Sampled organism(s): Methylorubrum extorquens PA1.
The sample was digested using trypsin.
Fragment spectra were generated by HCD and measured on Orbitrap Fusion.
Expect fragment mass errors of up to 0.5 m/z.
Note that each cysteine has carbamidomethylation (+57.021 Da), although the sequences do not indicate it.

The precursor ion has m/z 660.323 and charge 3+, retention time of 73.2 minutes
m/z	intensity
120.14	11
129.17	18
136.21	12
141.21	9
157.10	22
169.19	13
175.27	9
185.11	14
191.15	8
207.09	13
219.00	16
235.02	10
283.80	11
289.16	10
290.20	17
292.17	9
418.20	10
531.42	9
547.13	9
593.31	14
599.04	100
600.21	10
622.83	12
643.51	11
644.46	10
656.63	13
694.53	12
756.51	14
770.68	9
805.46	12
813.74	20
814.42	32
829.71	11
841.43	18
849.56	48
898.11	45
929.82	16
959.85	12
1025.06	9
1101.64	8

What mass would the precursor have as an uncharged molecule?
1977.947 Da, which is the difference m/z − 1.00728 multiplied by 3.

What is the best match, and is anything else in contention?
LAPADAENVEKFFEENR (0.99)

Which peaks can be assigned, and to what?
599.04: y15+++ or y9++ | 849.56: y14++ | 898.11: y15++ | 157.10: a2 or y1-H2O | 813.74: y13++ | 841.43: y6 | 756.51: y12++ | 185.11: b2 | 656.63: y10++ | 622.83: y16+++ | 694.53: y5 | 643.51: b12++ | 120.14: immonium F | 289.16: y2 | 418.20: y3 | 547.13: y4 | 175.27: y1